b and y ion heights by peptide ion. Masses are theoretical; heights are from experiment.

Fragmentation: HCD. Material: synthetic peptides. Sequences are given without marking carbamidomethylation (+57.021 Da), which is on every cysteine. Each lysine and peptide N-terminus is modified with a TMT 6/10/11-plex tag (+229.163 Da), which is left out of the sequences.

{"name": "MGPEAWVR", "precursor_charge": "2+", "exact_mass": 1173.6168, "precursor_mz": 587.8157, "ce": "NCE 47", "peaks": [[175.119, 100, "y1"], [274.187, 15, "y2"], [361.211, 41, "b1"], [418.232, 49, "b2"], [460.267, 7, "y3"], [515.285, 5, "b3"], [531.304, 29, "y4"], [644.328, 92, "b4"], [660.346, 2, "y5"], [715.365, 48, "b5"], [757.399, 7, "y6"], [814.421, 13, "y7"], [901.444, 3, "b6"]]}

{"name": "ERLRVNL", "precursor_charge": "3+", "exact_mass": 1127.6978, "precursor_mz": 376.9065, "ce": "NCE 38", "peaks": [[132.102, 41, "y1"], [246.145, 7, "y2"], [258.161, 100, "b2^2"], [314.703, 24, "b3^2"], [359.213, 48, "b1"], [385.753, 21, "y6^2"], [392.753, 38, "b4^2"], [442.287, 69, "b5^2"], [501.314, 38, "y4"], [515.314, 14, "b2"], [614.398, 24, "y5"], [628.398, 21, "b3"]]}

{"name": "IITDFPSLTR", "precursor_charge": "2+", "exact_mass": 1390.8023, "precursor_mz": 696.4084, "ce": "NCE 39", "peaks": [[175.119, 35, "y1"], [276.167, 5, "y2"], [343.254, 57, "b1"], [389.251, 3, "y3"], [456.338, 20, "b2"], [476.283, 2, "y4"], [557.386, 6, "b3"], [573.336, 13, "y5"], [672.413, 80, "b4"], [720.404, 100, "y6"], [819.481, 23, "b5"], [835.431, 4, "y7"], [916.534, 1, "b6"], [936.479, 10, "y8"], [1003.566, 7, "b7"], [1049.563, 19, "y9"], [1116.650, 2, "b8"], [1217.698, 3, "b9"]]}

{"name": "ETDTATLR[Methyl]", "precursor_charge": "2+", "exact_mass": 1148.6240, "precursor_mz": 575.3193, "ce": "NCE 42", "peaks": [[189.135, 100, "y1"], [302.219, 6, "y2"], [359.213, 24, "b1"], [460.260, 6, "b2"], [676.335, 24, "b4"], [690.378, 7, "y6"], [747.372, 32, "b5"], [791.426, 11, "y7"], [848.420, 19, "b6"]]}

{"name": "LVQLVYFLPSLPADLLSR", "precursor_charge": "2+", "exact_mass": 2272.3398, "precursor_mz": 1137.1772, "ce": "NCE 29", "peaks": [[175.119, 11, "y1"], [343.254, 46, "b1"], [442.323, 27, "b2"], [488.319, 37, "y4"], [570.381, 41, "b3"], [683.465, 50, "b4"], [771.436, 22, "y7"], [782.534, 58, "b5"], [945.597, 39, "b6"], [1068.605, 100, "y10"], [1092.666, 58, "b7"], [1181.689, 26, "y11"], [1205.750, 68, "b8"], [1328.757, 26, "y12"], [1491.821, 43, "y13"], [1590.889, 22, "y14"], [1703.973, 14, "y15"], [1786.035, 10, "b14"], [1832.032, 17, "y16"], [1931.100, 11, "y17"]]}

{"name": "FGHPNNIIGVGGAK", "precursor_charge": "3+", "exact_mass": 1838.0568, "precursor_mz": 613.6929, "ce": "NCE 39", "peaks": [[286.163, 8, "b3^2"], [334.690, 3, "b4^2"], [376.276, 23, "y1"], [377.239, 5, "b1"], [391.711, 49, "b5^2"], [434.260, 18, "b2"], [447.313, 10, "y2"], [448.732, 100, "b6^2"], [504.334, 19, "y3"], [505.274, 21, "b7^2"], [561.356, 60, "y4"], [561.817, 1, "b8^2"], [571.319, 98, "b3"], [590.327, 2, "b9^2"], [660.424, 10, "y5"], [717.446, 49, "y6"], [782.415, 2, "b5"], [830.530, 21, "y7"], [896.458, 4, "b6"], [1009.542, 2, "b7"]]}

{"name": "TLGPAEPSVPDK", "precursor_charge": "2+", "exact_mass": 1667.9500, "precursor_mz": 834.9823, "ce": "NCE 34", "peaks": [[331.218, 54, "b1"], [376.276, 100, "y1"], [444.302, 41, "b2"], [491.303, 2, "y2"], [501.323, 37, "b3"], [588.355, 89, "y3"], [669.413, 13, "b5"], [687.424, 6, "y4"], [774.456, 2, "y5"], [798.456, 39, "b6"], [871.509, 35, "y6"], [982.541, 7, "b8"], [1000.551, 4, "y7"], [1081.609, 9, "b9"], [1168.641, 6, "y9"], [1225.663, 6, "y10"], [1293.689, 4, "b11"]]}

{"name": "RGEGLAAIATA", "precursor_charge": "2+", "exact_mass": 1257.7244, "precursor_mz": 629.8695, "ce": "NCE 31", "peaks": [[191.103, 8, "y2"], [262.140, 2, "y3"], [407.243, 4, "b6^2"], [442.761, 18, "b7^2"], [499.303, 24, "b8^2"], [534.822, 26, "b9^2"], [572.335, 1, "b3"], [585.346, 10, "b10^2"], [630.382, 100, "y7"], [813.478, 2, "b6"], [884.515, 7, "b7"], [997.599, 4, "b8"], [1068.636, 3, "b9"]]}

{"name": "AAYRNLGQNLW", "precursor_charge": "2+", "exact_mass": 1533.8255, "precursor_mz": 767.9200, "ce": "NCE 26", "peaks": [[205.097, 5, "y1"], [301.207, 8, "b1"], [318.181, 3, "y2"], [372.244, 4, "b2"], [403.230, 3, "b5^2"], [459.772, 3, "b6^2"], [488.282, 2, "b7^2"], [535.308, 4, "b3"], [552.312, 6, "b8^2"], [609.333, 57, "b9^2"], [665.875, 100, "b10^2"], [691.409, 5, "b4"], [805.452, 3, "b5"], [918.536, 5, "b6"], [975.557, 3, "b7"], [1000.532, 3, "y8"], [1103.616, 8, "b8"], [1163.596, 5, "y9"], [1217.659, 9, "b9"], [1234.633, 12, "y10"], [1330.743, 6, "b10"]]}